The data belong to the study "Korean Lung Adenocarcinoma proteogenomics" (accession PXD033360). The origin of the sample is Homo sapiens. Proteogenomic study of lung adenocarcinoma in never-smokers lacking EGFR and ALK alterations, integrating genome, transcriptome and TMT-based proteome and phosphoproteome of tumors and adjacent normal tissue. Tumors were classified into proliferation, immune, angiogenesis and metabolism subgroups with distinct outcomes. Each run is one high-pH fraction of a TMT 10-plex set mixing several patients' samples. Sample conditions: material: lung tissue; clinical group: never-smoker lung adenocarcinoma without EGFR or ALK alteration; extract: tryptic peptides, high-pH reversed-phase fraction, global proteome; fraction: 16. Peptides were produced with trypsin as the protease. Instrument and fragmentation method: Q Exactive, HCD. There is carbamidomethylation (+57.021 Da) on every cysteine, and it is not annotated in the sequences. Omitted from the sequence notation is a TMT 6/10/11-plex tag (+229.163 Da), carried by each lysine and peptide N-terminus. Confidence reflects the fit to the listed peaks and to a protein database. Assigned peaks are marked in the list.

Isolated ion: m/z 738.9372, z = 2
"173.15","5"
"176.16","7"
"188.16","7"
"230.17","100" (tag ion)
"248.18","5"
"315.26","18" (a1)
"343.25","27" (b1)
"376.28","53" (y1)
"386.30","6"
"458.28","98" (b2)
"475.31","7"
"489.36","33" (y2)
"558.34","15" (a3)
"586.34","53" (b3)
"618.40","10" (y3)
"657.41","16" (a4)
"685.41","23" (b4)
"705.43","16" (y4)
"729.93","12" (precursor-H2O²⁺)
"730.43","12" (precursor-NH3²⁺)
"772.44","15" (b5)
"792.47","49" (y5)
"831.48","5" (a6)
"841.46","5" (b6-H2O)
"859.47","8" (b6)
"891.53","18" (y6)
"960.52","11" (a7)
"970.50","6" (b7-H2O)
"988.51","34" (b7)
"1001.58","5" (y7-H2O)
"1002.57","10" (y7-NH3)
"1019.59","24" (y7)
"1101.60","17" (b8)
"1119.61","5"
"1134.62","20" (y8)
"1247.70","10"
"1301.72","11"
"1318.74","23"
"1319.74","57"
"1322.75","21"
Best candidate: LDQVSSEIK
Estimated confidence: 0.99
Elemental formula: C59[13C]8H115N13[15N]2O21; Monoisotopic mass: 1475.8601 Da; Explained intensity: 81%; Bond coverage: 8 of 8; From protein: Very-long-chain 3-oxoacyl-CoA reductase (HSD17B12, Q53GQ0); Residues: 87-95; Protein's organism: Homo sapiens; Observed mass: 1475.860 Da; Stretches of unproven order: none